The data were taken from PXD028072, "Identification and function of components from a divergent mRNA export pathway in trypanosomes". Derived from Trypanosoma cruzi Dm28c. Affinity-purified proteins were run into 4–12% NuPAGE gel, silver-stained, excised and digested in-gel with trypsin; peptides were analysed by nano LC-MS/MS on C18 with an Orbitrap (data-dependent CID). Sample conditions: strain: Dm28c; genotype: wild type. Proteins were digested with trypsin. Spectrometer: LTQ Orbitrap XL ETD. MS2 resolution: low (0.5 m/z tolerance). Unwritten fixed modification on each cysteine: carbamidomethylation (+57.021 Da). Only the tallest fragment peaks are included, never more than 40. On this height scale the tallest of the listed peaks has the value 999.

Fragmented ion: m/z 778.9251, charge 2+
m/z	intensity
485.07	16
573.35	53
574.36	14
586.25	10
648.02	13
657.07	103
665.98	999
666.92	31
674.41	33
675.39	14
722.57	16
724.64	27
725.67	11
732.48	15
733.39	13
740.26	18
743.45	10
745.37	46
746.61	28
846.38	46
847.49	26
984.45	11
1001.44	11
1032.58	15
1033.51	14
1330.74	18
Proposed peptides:
  ILPGGSWTATPVTTR | near certain
Elemental formula: C70H113N19O21 | Taxon: Trypanosoma cruzi | Measured neutral mass: 1555.836 Da
Peak labels:
665.98: y13^2
657.07: y13-H2O^2
573.35: y5
745.37: y7
846.38: y8
674.41: y6
847.49: y8+i
574.36: y5+i
675.39: y6+i